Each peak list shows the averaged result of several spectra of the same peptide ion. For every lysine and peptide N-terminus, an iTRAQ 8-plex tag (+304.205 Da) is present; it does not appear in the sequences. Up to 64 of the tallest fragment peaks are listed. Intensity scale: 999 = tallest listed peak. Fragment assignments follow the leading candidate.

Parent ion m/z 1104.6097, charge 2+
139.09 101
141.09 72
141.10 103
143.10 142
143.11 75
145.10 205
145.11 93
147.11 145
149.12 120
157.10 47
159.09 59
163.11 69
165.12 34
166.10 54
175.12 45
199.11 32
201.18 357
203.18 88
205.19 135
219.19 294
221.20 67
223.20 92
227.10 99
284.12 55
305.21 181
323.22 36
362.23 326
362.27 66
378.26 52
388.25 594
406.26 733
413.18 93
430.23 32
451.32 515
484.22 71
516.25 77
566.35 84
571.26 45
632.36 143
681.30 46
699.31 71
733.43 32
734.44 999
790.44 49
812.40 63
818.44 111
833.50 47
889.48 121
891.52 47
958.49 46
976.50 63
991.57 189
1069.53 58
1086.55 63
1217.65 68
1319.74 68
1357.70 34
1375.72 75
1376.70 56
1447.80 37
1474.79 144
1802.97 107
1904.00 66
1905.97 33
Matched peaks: 734.44 y4, 406.26 b1, 451.32 y1, 991.57 y7, 305.21 intact tag, 1474.79 b11, 632.36 b3, 889.48 b5, 818.44 b4, 1802.97 y14, 227.10 internal PE, 413.18 internal PEW, 566.35 y2, 1375.72 b10, 699.31 internal PEWASQ, 484.22 internal PEWA, 1217.65 b8, 1319.74 y10, 976.50 b6, 1086.55 b7-H2O, 159.09 imm. W, 1376.70 b10 isotope, 284.12 internal PAD, 378.26 a1, 790.44 a4, 833.50 y5, 157.10 internal GV, 958.49 b6-H2O, 571.26 internal PEWAS, 1357.70 b10-H2O, 199.11 internal PE-CO, 430.23 internal SQIT
Proposed sequence: TPEWASQITGVPADK, 99%
Chemical formula: C85[13C]14H158N24[15N]2O30
Bonds covered: 10 of 14
From protein: Dimethyl sulfoxide reductase DmsA (dmsA, P18775)
Taxon: Escherichia coli

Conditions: Species sampled: Escherichia coli. Fragmentation by HCD.